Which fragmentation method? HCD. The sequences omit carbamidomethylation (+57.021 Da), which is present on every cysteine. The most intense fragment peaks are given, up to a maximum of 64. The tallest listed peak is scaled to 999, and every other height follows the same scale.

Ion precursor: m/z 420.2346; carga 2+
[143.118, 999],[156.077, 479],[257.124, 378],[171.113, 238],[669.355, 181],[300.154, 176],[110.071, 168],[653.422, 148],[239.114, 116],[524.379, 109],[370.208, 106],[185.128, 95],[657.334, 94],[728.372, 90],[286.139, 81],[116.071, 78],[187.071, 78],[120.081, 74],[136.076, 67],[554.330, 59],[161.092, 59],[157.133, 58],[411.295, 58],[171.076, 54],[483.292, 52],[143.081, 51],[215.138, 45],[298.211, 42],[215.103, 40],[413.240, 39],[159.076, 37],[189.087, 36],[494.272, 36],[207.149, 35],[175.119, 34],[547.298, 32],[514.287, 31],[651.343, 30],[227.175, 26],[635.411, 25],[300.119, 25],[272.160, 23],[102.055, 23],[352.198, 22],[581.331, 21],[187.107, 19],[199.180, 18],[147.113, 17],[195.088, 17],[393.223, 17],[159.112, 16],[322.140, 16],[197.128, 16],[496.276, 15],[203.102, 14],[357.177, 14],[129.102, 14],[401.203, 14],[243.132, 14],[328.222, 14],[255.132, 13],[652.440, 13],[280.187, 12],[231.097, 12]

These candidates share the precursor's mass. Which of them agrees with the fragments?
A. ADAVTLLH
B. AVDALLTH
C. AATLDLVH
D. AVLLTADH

Pick B, AVDALLTH.

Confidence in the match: 0.99
Annotated peaks:
a2	143.12
y1	156.08
y2	257.12
b2	171.11
y6	669.36
int DAL	300.15
immonium H	110.07
y2-H2O	239.11
y3	370.21
int AL	185.13
b3	286.14
int DA	187.07
y5	554.33
int AL-CO	157.13
y4	483.29
int LT	215.14
int ALL	298.21
int VD	215.10
int DALL	413.24
int DA-CO	159.08
y6-H2O	651.34
int LL	227.18
y3-H2O	352.20
int VD-CO	187.11
int LL-CO	199.18
int LT-H2O	197.13
b4	357.18
int LLT	328.22